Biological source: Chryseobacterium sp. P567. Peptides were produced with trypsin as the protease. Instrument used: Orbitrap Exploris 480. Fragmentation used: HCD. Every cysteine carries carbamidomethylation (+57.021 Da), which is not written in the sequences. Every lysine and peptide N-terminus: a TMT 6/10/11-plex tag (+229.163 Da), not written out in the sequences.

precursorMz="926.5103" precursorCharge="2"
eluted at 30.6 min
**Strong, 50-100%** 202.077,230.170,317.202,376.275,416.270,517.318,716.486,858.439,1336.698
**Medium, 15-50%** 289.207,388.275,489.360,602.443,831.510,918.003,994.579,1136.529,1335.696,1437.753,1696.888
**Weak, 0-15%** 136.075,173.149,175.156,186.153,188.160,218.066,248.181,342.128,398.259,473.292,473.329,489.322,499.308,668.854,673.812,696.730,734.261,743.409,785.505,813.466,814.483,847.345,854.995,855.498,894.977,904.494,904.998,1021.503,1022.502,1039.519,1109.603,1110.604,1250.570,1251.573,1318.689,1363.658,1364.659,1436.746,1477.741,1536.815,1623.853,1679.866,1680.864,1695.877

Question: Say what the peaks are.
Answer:
y1	376.275
y2	489.360
y3	602.443
y4	716.486
y5	831.510
y6	994.579
y7	1109.603
y9	1335.696
y10	1436.746
b1	317.202
b2	416.270
b3	517.318
b5	743.409
b6	858.439
b7	1021.503
b8	1136.529
b9	1250.570
b10	1363.658
y5-NH3	814.483
b2-H2O	398.259
b3-H2O	499.308
a1	289.207
a2	388.275
a3	489.322
precursor-NH3^2	918.003
int. PED	342.128
int. PEDYN(+0.98)N	734.261
imm(Y)	136.075
whole tag	230.170
b9+i	1251.573

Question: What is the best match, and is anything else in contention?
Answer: SVTPEDYN(+0.98)NLIK, high, 99%